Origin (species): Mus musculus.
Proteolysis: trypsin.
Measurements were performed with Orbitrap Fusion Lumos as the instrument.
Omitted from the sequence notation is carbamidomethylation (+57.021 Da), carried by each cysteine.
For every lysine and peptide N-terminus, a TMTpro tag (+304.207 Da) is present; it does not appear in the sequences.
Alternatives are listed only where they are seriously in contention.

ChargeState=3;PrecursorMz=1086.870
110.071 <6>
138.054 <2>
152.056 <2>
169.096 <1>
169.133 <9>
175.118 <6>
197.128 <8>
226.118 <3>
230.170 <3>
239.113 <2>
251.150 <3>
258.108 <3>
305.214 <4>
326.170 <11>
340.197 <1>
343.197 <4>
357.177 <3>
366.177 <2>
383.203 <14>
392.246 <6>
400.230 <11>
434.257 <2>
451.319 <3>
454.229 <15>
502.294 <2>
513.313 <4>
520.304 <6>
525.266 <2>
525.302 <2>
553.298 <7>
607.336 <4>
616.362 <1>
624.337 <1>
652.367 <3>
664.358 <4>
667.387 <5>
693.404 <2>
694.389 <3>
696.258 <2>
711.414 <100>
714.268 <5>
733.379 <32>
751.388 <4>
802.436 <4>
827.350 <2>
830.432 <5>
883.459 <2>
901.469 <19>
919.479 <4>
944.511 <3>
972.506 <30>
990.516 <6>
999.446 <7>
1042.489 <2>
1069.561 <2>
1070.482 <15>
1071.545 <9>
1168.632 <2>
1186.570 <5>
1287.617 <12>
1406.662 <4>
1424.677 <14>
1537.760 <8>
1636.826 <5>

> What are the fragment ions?
175.118 y1, 400.230 y3, 513.313 y4, 711.414 y6, 883.459 y8, 1071.545 y10, 1186.570 y11, 1287.617 y12, 1424.677 y13, 1537.760 y14, 1636.826 y15, 392.246 b1, 520.304 b2, 607.336 b3, 664.358 b4, 999.446 b7, 1070.482 b8, 383.203 y3-NH3, 693.404 y6-H2O, 694.389 y6-NH3, 1406.662 y13-H2O, 502.294 b2-H2O, 733.379 b5-H3PO4, 830.432 b6-H3PO4, 901.469 b7-H3PO4, 972.506 b8-H3PO4, 1069.561 b9-H3PO4, 1168.632 b10-H3PO4, 1042.489 a8, 169.096 int. PA, 169.133 int. PV-CO, 197.128 int. PV, 226.118 int. PQ, 239.113 int. HT, 251.150 int. IH, 258.108 int. EQ, 326.170 int. PVE, 357.177 int. VEQ, 454.229 int. PVEQ, 553.298 int. PVEQV, 652.367 int. PVEQVV, 110.071 H immonium, 305.214 cleaved tag

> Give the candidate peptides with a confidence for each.
1. SQSGS(ph)PAAPVEQVVIHTDTSGDPTLPQR	99%

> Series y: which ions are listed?
y1, y3, y4, y6, y8, y10, y11, y12, y13, y14 and y15.

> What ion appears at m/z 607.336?
m/z 607.336 is identified as b3, representing the first 3 residues (SQS), charge 1+.

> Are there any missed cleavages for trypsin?
The peptide contains none.

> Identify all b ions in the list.
b1, b2, b3, b4, b7 and b8.